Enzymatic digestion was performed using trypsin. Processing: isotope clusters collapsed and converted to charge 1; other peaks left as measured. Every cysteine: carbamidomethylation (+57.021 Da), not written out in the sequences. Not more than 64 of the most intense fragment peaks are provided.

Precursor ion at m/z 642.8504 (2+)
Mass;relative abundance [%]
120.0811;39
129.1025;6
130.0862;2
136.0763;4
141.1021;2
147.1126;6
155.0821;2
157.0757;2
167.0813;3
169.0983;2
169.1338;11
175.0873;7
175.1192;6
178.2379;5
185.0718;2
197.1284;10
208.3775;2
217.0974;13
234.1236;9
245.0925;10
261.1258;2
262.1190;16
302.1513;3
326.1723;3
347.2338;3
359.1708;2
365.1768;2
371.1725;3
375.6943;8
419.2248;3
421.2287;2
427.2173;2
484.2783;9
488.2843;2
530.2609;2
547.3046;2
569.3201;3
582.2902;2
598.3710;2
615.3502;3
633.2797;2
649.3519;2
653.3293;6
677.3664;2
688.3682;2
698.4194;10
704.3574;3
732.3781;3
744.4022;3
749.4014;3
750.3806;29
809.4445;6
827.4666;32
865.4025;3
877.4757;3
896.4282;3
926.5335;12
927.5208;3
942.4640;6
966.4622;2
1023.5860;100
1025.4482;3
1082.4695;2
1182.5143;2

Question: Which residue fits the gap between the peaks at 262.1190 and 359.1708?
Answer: The gap is 97.0518, which matches proline (P), residue mass 97.0528.

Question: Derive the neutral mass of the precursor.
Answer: 1283.686 Da, from (m/z − 1.00728) × 2.

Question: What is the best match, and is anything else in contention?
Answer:
1. FNPVETLHSLK	99%

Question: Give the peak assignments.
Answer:
120.0811: immonium F
129.1025: y(1)-H2O
130.0862: y(1)-NH3
147.1126: y(1)
169.1338: int PV-CO
197.1284: int PV
234.1236: a(2)
245.0925: b(2)-NH3
262.1190: b(2)
326.1723: int PVE
347.2338: y(3)
359.1708: b(3)
427.2173: int PVET
484.2783: y(4)
569.3201: y(10)++
677.3664: int PVETLH
698.4194: y(6)
809.4445: y(7)-H2O
827.4666: y(7)
926.5335: y(8)
1023.5860: y(9)